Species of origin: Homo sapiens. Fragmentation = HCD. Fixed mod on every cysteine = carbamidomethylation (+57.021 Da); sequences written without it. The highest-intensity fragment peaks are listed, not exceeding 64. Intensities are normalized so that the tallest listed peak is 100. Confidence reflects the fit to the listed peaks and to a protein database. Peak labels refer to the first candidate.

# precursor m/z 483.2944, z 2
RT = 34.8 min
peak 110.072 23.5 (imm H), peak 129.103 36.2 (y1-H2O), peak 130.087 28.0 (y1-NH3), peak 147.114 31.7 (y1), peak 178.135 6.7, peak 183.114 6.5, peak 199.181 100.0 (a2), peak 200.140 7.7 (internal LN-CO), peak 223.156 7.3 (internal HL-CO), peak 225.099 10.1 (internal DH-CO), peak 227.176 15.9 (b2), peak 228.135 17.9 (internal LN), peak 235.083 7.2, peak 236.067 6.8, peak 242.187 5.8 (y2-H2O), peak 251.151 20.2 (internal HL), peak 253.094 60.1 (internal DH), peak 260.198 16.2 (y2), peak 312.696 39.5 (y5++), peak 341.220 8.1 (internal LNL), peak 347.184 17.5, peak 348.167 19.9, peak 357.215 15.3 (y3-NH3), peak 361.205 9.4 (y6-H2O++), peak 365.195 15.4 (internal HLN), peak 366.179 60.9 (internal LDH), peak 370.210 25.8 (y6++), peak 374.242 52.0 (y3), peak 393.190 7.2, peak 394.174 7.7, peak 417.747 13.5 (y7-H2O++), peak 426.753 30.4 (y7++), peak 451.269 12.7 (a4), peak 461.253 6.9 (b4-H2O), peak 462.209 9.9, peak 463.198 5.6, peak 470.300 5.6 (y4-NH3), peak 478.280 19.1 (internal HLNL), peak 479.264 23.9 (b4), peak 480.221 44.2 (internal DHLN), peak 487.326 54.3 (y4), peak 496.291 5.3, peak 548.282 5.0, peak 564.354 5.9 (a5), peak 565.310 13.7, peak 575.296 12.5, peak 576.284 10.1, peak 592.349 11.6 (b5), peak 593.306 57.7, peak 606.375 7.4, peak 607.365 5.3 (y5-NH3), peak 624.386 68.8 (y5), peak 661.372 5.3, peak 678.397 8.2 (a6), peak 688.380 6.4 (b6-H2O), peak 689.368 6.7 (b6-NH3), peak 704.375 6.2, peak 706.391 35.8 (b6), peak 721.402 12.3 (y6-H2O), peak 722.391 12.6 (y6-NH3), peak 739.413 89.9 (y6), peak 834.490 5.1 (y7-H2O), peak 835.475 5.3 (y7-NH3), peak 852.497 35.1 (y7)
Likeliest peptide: ILDHLNLK
Chance of being right: 99%
PTMs: none; Elemental formula: C44H76N12O12; Precursor error: +3.8 ppm; Share of listed intensity explained: 84%; Bonds covered: 7 of 7; Protein: Zinc finger and BTB domain-containing protein 39 (ZBTB39, O15060); Location: 471-478; Measured neutral mass: 964.574 Da